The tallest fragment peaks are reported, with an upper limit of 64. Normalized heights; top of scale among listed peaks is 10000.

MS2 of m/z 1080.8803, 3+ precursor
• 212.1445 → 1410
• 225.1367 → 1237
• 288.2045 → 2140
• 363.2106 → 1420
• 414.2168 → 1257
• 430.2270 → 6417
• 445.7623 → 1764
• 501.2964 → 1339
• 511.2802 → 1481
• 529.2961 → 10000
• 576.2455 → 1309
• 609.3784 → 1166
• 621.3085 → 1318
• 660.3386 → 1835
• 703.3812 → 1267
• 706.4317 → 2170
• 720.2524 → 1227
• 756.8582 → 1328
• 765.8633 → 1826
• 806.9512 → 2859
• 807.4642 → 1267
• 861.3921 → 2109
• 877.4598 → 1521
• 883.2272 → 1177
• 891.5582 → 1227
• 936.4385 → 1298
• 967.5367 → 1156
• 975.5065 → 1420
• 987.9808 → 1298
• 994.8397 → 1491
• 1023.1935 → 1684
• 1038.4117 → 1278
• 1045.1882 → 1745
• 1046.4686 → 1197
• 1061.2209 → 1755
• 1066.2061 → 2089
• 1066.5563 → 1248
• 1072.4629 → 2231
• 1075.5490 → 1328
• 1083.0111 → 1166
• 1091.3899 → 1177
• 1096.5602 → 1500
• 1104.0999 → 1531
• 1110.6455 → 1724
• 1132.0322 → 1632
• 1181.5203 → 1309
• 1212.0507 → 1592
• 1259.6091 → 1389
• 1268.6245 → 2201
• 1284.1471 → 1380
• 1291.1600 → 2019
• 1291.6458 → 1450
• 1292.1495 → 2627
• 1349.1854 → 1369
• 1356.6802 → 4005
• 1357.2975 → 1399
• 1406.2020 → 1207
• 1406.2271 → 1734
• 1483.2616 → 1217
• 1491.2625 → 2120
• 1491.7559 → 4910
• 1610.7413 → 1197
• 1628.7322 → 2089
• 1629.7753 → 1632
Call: [Carbamidomethyl]-TTGIVMDSGDGVTHTVPIYEGYALPHAILR (0.35)
Measured neutral mass: 3239.619 Da
Labelled peaks: y2 288.2045, b4 430.2270, b5-H2O 511.2802, b5 529.2961, y5 609.3784, b6 660.3386, y6 706.4317, y14++ 806.9512, y27+++ 975.5065, y20++ 1104.0999, y10 1110.6455, y24++ 1291.1600, y25++ 1356.6802, y26++ 1406.2020, y28++ 1491.2625, y28++ 13C 1491.7559, b16-H2O 1610.7413, b16 1628.7322

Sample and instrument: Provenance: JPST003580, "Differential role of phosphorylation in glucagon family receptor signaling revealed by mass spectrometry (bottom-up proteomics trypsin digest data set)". This one is from Homo sapiens. Recorded for this sample: strain: FreeStyle 293-F; material: cells; treatment: vehicle (DMSO); time: 10 min. Protease: trypsin.